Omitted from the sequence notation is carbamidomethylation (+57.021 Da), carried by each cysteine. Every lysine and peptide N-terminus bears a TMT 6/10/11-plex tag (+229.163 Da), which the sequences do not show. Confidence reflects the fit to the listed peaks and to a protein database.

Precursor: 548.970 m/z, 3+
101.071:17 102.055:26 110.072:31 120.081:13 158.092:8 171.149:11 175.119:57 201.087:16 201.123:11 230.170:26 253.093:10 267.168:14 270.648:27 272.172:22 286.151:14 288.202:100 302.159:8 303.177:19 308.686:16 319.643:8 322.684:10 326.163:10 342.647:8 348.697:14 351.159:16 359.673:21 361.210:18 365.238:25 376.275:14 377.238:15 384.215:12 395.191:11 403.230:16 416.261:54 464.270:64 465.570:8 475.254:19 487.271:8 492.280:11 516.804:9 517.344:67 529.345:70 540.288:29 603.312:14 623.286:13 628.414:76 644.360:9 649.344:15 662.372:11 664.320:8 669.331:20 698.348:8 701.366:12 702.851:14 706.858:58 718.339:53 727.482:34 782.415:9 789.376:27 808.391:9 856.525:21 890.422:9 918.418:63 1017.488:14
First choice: MNQDAEVVLIQR - 99%
Calculated monoisotopic mass: 1643.8868 Da | Backbone bonds with an ion: 11 of 11 | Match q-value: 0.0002 | Neutral mass: 1643.888 Da
Interpreted peaks: 101.07 Q immonium, 102.06 E immonium, 158.09 y1-NH3, 175.12 y1, 230.17 tag ion, 286.15 y2-NH3, 303.18 y2, 361.21 b1, 416.26 y3, 475.25 b2, 529.35 y4, 603.31 b3, 628.41 y5, 718.34 b4, 727.48 y6, 789.38 b5, 856.53 y7, 890.42 a6, 918.42 b6, 1017.49 b7

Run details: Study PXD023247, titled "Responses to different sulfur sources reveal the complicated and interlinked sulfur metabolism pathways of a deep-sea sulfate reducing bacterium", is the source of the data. Origin (species): Oceanidesulfovibrio marinus. Experimental condition: run type: fraction series; strain: CS1; material: cells. Proteolysis: trypsin. MS2 spectra: HCD, acquired on Q Exactive Plus.